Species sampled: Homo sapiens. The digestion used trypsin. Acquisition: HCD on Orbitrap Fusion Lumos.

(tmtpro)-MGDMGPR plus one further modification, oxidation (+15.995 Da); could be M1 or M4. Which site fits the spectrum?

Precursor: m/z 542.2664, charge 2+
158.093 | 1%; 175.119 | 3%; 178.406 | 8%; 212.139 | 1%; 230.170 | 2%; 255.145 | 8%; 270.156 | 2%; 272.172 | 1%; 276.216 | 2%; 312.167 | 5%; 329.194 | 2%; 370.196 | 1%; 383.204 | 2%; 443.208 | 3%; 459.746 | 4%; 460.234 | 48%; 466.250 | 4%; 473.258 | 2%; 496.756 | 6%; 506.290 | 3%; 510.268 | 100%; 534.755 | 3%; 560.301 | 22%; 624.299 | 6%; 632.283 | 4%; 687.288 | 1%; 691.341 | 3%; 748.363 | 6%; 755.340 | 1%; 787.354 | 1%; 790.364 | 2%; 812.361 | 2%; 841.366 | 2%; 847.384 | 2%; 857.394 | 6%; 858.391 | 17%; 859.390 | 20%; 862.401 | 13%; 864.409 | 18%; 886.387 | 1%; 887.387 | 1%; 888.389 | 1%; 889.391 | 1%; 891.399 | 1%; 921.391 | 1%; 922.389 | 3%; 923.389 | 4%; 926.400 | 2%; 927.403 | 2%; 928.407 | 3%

The modification resides on M1; written in full, (tmtpro)-M(ox)GDMGPR. M1, not M4, is consistent with y4 at 460.234, b3 at 624.299 and y6 at 632.283.

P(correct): 99%
Marked peaks: 158.093 y1-NH3 | 175.119 y1 | 255.145 y2-NH3 | 272.172 y2 | 312.167 y3-NH3 | 329.194 y3 | 443.208 y4-NH3 | 460.234 y4 | 510.268 precursor-CH4SO^2 | 560.301 b3-CH4SO | 624.299 b3 | 632.283 y6 | 691.341 b4-CH4SO | 748.363 b5-CH4SO | 755.340 b4 | 812.361 b5 | 891.399 b6-H2O